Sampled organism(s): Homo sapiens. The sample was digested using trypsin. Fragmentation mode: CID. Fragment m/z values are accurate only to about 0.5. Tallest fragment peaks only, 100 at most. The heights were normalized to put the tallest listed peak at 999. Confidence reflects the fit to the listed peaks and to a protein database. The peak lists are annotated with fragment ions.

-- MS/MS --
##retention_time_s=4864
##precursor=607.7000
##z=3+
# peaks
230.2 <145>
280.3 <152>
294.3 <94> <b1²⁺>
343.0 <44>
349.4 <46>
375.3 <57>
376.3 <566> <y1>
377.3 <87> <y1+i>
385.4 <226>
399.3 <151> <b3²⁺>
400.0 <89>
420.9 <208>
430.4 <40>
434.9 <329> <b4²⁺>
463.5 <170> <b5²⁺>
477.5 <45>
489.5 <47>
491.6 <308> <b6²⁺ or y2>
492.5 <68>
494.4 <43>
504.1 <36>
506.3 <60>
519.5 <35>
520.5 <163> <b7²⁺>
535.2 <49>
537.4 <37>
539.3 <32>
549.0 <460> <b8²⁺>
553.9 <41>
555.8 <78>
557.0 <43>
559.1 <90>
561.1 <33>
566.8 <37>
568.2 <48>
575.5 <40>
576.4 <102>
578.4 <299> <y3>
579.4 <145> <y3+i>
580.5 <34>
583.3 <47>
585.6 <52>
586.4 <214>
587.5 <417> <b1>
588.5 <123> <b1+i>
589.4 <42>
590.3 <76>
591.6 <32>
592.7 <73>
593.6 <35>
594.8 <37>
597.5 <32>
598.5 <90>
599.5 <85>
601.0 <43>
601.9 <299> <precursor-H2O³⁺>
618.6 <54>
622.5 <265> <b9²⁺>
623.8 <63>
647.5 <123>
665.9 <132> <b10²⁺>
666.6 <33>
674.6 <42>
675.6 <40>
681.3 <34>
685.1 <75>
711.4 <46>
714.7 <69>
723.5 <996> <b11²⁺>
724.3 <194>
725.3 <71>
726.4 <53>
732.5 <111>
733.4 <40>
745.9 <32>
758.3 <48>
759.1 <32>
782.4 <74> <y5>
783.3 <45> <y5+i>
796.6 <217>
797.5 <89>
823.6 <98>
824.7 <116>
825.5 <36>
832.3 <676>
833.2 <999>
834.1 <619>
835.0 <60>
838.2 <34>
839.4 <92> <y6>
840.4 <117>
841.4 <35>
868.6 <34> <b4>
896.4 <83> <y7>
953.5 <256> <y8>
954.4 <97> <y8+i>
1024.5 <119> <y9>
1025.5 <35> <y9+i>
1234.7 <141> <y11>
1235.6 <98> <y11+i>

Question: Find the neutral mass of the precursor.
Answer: Taking the proton mass 1.00728 off the m/z and then multiplying by 3 gives 1820.078 Da.

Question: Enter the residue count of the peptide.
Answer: 12 residues.

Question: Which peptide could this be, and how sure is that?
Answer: [TMT6plex]-K[TMT6plex]PIAGGGGFSDK[TMT6plex]
Probability: 99%

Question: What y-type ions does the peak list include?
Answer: y1, y3, y5, y6, y7, y8, y9 and y11.